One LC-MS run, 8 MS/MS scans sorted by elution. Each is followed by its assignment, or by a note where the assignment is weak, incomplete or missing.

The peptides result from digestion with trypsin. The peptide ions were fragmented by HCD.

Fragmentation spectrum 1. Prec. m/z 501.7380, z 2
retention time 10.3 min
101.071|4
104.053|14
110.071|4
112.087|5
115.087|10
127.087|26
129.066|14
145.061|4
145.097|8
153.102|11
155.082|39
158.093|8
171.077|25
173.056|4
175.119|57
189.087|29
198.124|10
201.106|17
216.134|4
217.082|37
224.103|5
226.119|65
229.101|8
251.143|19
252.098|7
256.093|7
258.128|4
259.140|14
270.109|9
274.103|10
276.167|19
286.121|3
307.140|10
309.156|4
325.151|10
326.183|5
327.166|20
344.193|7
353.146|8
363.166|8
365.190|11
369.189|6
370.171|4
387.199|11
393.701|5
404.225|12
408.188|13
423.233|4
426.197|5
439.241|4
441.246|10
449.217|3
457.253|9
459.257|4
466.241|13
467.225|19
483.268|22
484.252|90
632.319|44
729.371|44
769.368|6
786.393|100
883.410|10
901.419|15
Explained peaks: 786.393 y7, 484.252 y4-NH3, 226.119 internal-PQ, 175.119 y1, 632.319 y5, 729.371 y6, 155.082 internal-GP, 217.082 b2, 189.087 a2, 127.087 internal-GP-CO, 483.268 y4-H2O, 327.166 internal-PQT, 251.143 y4++, 276.167 y2, 201.106 internal-PM-CO, 901.419 y8, 259.140 y2-NH3, 104.053 imm(M), 404.225 y3, 365.190 y6++, 387.199 y3-NH3, 274.103 b3, 198.124 internal-PQ-CO, 883.410 y8-H2O, 270.109 internal-DGP, 353.146 b4-H2O, 229.101 internal-PM, 158.093 y1-NH3, 256.093 b3-H2O, 769.368 y7-NH3, 393.701 y7++, 112.087 imm(R-NH3), 309.156 internal-PQT-H2O, 173.056 internal-DG, 145.061 internal-DG-CO, 101.071 imm(Q), 286.121 internal-GPM
Proposed sequence: TDGPMPQTR
Match confidence: almost certain
Precursor error: +1.4 ppm

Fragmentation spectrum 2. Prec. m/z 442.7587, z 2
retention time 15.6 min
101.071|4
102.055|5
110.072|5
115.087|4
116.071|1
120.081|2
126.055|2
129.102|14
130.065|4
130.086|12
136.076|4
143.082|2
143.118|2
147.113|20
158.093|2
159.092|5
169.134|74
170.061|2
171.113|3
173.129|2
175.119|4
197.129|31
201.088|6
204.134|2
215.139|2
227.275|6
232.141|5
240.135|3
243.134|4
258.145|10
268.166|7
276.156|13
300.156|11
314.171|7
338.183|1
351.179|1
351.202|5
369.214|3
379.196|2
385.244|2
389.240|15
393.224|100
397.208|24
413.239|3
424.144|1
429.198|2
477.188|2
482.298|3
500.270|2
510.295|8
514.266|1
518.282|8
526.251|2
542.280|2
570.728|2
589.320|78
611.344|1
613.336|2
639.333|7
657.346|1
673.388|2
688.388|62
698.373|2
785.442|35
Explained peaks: 393.224 y7++, 589.320 y5, 169.134 a2, 688.388 y6, 785.442 y7, 197.129 b2, 397.208 internal-PVAE, 147.113 y1, 389.240 y3, 129.102 y1-H2O, 276.156 y2, 130.086 y1-NH3, 300.156 internal-VAE, 258.145 y2-H2O, 510.295 internal-PVAEI, 518.282 y4, 639.333 internal-PVAEIE, 314.171 internal-AEI, 268.166 internal-PVA, 201.088 internal-AE, 102.055 imm(E), 243.134 internal-EI, 413.239 internal-VAEI, 171.113 internal-VA, 215.139 internal-EI-CO, 500.270 y4-H2O, 143.118 internal-VA-CO
Proposed sequence: VPVAEIEK
Match confidence: almost certain
Precursor error: +1.5 ppm

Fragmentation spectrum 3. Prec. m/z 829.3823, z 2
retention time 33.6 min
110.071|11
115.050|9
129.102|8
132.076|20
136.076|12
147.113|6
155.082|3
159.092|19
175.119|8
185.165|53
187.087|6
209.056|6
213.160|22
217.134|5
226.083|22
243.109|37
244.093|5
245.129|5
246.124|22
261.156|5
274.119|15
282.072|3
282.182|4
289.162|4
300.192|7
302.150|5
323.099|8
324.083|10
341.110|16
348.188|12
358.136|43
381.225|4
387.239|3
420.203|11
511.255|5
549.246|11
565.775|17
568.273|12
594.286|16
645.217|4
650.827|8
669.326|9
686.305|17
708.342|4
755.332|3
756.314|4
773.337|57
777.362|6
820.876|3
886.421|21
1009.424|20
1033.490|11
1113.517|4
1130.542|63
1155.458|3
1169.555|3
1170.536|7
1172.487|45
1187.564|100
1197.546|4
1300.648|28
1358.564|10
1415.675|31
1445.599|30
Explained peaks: 185.165 a2, 1172.487 y10, 1445.599 y12, 213.160 b2, 1009.424 y9, 159.092 imm(W), 341.110 internal-D(-18.01)NE, 136.076 imm(Y), 348.188 y3, 568.273 y5, 1358.564 y11, 669.326 y6, 129.102 y1-H2O, 323.099 internal-D(-18.01)NE-H2O, 300.192 b3, 147.113 y1, 261.156 y2, 511.255 y4, 282.182 b3-H2O, 1155.458 y10-NH3
Proposed sequence: LVSWYD(-18.01)NETGYSNK
Match confidence: about even
Competing matches: LVSWYDNE(-18.01)TGYSNK (less likely)

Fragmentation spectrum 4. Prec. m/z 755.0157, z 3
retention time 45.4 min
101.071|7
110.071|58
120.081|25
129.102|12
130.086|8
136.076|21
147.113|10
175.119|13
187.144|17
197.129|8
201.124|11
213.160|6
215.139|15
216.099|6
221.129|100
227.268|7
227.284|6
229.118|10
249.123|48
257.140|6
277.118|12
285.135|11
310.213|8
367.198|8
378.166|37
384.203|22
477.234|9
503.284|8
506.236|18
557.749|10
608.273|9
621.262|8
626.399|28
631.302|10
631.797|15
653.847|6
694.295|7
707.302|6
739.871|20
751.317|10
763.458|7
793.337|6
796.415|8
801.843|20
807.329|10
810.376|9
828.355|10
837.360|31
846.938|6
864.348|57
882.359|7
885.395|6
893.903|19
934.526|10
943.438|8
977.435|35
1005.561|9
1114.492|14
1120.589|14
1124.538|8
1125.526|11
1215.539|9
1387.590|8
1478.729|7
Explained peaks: 221.129 a2, 110.071 imm(H), 864.348 y8, 249.123 b2, 378.166 b3, 977.435 y9, 837.360 y16++, 120.081 imm(F), 801.843 y15++, 893.903 y17++, 506.236 y4, 1114.492 y10, 175.119 y1, 277.118 internal-FE, 201.124 internal-EV-CO, 828.355 y16-H2O++, 751.317 y14++, 807.329 y7, 229.118 internal-EV, 557.749 y10++, 608.273 y11++, 1215.539 y11, 477.234 b4, 1387.590 y13, 943.438 y18++, 621.262 y5, 694.295 y13++, 216.099 internal-TN, 793.337 y15-NH3++, 885.395 y17-NH3++, 213.160 internal-VL
Proposed sequence: TFEVLATNGDTHLGGEDFD(-18.01)SR
Match confidence: about even
Competing matches: TFEVLATNGDTHLGGEDFDS(-18.01)R (less likely)

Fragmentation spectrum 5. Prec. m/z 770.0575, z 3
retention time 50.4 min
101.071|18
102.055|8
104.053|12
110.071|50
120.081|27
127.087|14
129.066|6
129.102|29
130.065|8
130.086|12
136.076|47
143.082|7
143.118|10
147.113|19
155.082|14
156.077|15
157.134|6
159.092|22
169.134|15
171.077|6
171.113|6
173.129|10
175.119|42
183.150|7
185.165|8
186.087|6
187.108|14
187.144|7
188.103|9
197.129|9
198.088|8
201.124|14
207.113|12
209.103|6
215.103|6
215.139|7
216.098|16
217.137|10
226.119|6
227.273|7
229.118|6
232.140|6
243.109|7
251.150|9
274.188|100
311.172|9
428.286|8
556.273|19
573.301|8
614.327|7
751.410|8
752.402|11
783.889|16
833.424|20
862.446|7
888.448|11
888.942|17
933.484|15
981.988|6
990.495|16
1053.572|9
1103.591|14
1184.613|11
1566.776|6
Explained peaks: 110.071 imm(H), 175.119 y1, 159.092 imm(W), 833.424 y16++, 101.071 imm(Q), 888.942 y17-NH3++, 783.889 y15++, 990.495 y18++, 216.098 b2, 933.484 y8, 1103.591 y10, 104.053 imm(M), 888.448 y17-H2O++, 311.172 b3-H2O, 188.103 a2, 198.088 b2-H2O, 102.055 imm(E), 862.446 y7, 1566.776 y15, 981.988 y18-NH3++
Proposed sequence: NTLWQVGT(-18.01)DHAGIATQMVVER
Match confidence: less likely
Competing matches: NTLWQVGTD(-18.01)HAGIATQMVVER (less likely)

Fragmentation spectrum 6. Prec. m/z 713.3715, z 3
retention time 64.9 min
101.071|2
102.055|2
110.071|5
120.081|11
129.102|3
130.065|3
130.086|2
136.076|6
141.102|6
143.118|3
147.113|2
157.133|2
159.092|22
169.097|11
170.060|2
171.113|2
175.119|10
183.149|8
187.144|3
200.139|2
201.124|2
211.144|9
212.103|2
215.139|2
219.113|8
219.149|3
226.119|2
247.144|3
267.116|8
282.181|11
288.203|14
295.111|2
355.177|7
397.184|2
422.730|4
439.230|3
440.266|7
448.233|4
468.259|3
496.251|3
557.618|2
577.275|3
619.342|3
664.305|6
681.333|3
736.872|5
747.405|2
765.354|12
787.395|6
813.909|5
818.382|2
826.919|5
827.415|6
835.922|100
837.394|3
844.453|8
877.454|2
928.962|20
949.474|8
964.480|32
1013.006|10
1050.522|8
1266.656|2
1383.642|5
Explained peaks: none made
Proposed sequence: not identified

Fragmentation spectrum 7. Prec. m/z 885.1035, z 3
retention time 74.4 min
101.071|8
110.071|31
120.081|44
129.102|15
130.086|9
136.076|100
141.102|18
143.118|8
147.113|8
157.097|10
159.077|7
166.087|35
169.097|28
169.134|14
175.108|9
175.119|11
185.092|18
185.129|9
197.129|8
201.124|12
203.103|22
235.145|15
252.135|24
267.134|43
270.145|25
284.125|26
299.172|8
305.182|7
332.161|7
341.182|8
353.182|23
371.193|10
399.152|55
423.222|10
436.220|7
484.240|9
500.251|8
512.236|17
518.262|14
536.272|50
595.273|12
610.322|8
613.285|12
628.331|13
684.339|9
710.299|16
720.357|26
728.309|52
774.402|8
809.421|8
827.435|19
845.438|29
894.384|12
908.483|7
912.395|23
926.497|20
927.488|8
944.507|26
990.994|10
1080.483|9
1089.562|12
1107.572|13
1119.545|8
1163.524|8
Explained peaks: 136.076 imm(Y), 399.152 internal-PADD, 536.272 y5, 120.081 imm(F), 267.134 y2, 166.087 y1, 845.438 b9, 169.097 internal-PA, 284.125 internal-PAD, 944.507 b10, 720.357 y7, 270.145 internal-PAT, 252.135 internal-PAT-H2O, 353.182 internal-PSPA, 203.103 internal-TT, 926.497 b10-H2O, 827.435 b9-H2O, 185.092 internal-PS, 141.102 internal-PA-CO, 512.236 internal-PADDL, 518.262 y5-H2O, 169.134 internal-VP-CO, 628.331 b7-H2O, 1107.572 b11, 1089.562 b11-H2O, 201.124 internal-SI, 613.285 internal-PADDLT, 371.193 internal-PATT, 157.097 internal-PS-CO, 175.108 internal-TT-CO, 299.172 internal-VQA, 101.071 imm(Q), 197.129 internal-VP, 341.182 b4-H2O, 774.402 b8, 927.488 b10-NH3, 159.077 b2
Proposed sequence: TGSITSVQAVYVPADDLTDPSPATTF
Match confidence: highly likely
Precursor error: +3.0 ppm

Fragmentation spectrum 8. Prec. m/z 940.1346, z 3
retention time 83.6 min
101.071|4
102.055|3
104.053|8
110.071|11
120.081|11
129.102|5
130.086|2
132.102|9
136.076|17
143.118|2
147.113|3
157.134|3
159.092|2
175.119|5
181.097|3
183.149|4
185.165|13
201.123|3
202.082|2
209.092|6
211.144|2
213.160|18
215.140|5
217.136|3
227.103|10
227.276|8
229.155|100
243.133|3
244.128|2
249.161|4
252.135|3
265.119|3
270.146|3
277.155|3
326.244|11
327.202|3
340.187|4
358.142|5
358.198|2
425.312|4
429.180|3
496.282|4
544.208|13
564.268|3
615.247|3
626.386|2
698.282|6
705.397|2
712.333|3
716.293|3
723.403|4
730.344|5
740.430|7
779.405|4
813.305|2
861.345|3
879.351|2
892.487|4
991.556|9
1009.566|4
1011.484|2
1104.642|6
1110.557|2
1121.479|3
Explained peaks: 229.155 y2, 213.160 b2, 136.076 imm(Y), 544.208 internal-PEMAD, 185.165 a2, 326.244 b3, 227.103 internal-PE, 132.102 y1, 991.556 b10-H2O, 104.053 imm(M), 740.430 b7, 209.092 internal-PE-H2O, 1104.642 b11-H2O, 358.142 internal-PEM, 215.140 internal-TI, 249.161 internal-YI-CO, 1009.566 b10, 723.403 b7-NH3, 340.187 y3-H2O, 425.312 b4, 429.180 internal-PEMA, 252.135 internal-PAT-H2O, 102.055 imm(E), 277.155 internal-YI, 270.146 internal-PAT, 265.119 internal-TY, 615.247 internal-PEMADA, 327.202 internal-LVN, 243.133 internal-IE, 626.386 b6, 211.144 y2-H2O, 358.198 y3, 202.082 internal-NS
Proposed sequence: VILVNSNPATIMTDPEMADATYIEPI
Match confidence: highly likely
Precursor error: +0.1 ppm